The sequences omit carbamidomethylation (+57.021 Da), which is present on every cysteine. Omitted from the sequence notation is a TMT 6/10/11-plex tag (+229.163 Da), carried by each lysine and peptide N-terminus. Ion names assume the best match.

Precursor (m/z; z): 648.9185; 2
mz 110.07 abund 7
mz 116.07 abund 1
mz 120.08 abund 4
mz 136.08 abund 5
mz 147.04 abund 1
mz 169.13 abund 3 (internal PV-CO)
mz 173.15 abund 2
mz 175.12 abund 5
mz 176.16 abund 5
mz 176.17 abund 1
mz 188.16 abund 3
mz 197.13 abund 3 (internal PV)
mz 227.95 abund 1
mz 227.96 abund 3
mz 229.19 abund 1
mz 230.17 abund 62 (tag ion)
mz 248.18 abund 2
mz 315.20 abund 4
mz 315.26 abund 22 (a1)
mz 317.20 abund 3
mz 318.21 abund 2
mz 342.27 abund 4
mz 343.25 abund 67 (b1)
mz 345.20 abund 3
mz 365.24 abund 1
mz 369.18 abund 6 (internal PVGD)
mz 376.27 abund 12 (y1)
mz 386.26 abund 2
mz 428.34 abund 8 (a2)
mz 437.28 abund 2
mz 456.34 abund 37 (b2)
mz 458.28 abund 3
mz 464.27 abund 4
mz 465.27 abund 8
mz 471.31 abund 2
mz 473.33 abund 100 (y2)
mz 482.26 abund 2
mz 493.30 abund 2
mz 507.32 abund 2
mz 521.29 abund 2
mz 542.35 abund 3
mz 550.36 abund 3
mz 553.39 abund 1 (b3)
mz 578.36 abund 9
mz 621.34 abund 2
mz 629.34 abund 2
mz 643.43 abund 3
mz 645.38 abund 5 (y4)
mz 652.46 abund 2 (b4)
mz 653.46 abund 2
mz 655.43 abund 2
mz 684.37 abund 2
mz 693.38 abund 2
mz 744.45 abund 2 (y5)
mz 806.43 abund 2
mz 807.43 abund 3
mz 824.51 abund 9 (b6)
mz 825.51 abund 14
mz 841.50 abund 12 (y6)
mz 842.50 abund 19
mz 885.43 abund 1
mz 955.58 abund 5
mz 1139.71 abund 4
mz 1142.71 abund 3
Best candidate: LIPVGDPK (0.99)
Chemical formula: C55[13C]8H107N11[15N]2O15
Calculated monoisotopic mass: 1295.8219 Da
Share of listed intensity explained: 68%
Bonds covered: 6 of 7
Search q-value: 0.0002
From protein: Titin (sls, Q9I7U4)
Observed mass: 1295.822 Da
Order not shown by the fragments: G5-D6

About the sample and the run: Sample species: Drosophila melanogaster. Cleavage enzyme: trypsin. Fragmentation: HCD; instrument: Orbitrap Fusion.